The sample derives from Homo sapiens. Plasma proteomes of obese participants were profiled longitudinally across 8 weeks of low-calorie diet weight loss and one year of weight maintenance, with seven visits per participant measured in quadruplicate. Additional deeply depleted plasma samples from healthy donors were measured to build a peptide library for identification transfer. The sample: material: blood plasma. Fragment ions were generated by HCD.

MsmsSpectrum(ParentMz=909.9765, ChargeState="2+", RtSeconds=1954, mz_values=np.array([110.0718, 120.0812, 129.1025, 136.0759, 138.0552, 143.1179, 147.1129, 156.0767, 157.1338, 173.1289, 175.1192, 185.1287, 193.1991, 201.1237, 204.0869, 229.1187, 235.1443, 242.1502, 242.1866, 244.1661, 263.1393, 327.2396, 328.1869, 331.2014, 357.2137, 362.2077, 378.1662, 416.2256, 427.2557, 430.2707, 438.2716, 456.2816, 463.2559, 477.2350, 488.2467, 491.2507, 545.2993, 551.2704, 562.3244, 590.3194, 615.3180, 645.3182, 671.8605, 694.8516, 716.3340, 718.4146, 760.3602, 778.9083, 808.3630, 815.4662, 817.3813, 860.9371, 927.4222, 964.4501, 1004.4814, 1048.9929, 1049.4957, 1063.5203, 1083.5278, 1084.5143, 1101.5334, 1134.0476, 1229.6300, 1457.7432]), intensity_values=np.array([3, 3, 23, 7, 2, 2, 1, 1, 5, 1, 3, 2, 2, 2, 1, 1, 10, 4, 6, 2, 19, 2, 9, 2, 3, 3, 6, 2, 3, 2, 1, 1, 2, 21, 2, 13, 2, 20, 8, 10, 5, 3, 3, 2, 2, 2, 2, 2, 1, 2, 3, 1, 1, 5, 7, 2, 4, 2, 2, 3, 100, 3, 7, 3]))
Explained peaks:
1101.53,y11+
477.24,b4+
551.27,y11++
263.14,b2+
491.25,int. YVDL
235.14,a2+
590.32,b5+
328.19,int. VDL
562.32,a5+
1004.48,y10+
1229.63,y12+
136.08,Imm-Y
378.17,int. YVD
242.19,int. LK
615.32,y12++
175.12,y1+
362.21,b3+
120.08,Imm-F
1084.51,y11-NH3+
671.86,y13++
1457.74,y14+
357.21,int. DLK
815.47,b7+
1083.53,y11-H2O+
488.25,y4+
760.36,y8+
778.91,y15++
201.12,int. DL-CO
718.41,b6+
456.28,int. VDLK
229.12,int. DL
Peptide: VYVDLKPPFGGSAPSER
Conf.: confident
Modified residues: none
Precursor error: +4.0 ppm
Intensity explained: 75%
Backbone bonds with an ion: 9 of 16
Source protein: Alpha-1B-glycoprotein (A1BG, P04217)
Species: Homo sapiens
Residues the ladder does not order: V1-Y2, P8-F9, G10-A13, P14-E16